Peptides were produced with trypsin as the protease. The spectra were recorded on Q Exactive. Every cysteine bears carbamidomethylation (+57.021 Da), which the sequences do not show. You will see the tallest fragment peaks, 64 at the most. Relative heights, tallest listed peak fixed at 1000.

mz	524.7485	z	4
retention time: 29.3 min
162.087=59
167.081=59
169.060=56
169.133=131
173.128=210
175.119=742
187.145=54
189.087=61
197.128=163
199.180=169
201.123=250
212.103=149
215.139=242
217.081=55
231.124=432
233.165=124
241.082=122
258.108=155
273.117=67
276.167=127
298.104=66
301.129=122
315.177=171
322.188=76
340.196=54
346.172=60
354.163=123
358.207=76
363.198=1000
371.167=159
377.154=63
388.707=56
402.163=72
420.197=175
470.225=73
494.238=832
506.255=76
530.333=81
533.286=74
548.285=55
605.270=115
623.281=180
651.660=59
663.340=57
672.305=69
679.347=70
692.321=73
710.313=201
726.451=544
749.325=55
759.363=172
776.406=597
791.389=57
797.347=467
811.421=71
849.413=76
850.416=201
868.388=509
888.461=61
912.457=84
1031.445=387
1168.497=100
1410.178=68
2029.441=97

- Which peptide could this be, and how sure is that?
  - SGQELIDGKHYASSEMSTR	secure, 99%

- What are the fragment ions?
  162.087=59 [unassigned]
167.081=59 [unassigned]
169.060=56 [unassigned]
169.133=131 [unassigned]
173.128=210 [unassigned]
175.119=742 [y1]
187.145=54 [unassigned]
189.087=61 [int ST]
197.128=163 [unassigned]
199.180=169 [unassigned]
201.123=250 [unassigned]
212.103=149 [unassigned]
215.139=242 [unassigned]
217.081=55 [int SE]
231.124=432 [unassigned]
233.165=124 [unassigned]
241.082=122 [unassigned]
258.108=155 [int QE]
273.117=67 [b3]
276.167=127 [y2]
298.104=66 [unassigned]
301.129=122 [int HY]
315.177=171 [unassigned]
322.188=76 [unassigned]
340.196=54 [unassigned]
346.172=60 [y3-NH3]
354.163=123 [unassigned]
358.207=76 [unassigned]
363.198=1000 [y3]
371.167=159 [unassigned]
377.154=63 [unassigned]
388.707=56 [unassigned]
402.163=72 [b4]
420.197=175 [unassigned]
470.225=73 [unassigned]
494.238=832 [y4]
506.255=76 [unassigned]
530.333=81 [unassigned]
533.286=74 [unassigned]
548.285=55 [unassigned]
605.270=115 [y5-H2O]
623.281=180 [y5]
651.660=59 [unassigned]
663.340=57 [unassigned]
672.305=69 [unassigned]
679.347=70 [unassigned]
692.321=73 [unassigned]
710.313=201 [y6]
726.451=544 [unassigned]
749.325=55 [unassigned]
759.363=172 [unassigned]
776.406=597 [unassigned]
791.389=57 [unassigned]
797.347=467 [y7]
811.421=71 [unassigned]
849.413=76 [unassigned]
850.416=201 [unassigned]
868.388=509 [y8]
888.461=61 [unassigned]
912.457=84 [unassigned]
1031.445=387 [y9]
1168.497=100 [y10]
1410.178=68 [unassigned]
2029.441=97 [unassigned]

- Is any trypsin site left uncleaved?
  1 found, after K9.

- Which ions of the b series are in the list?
  b3 and b4.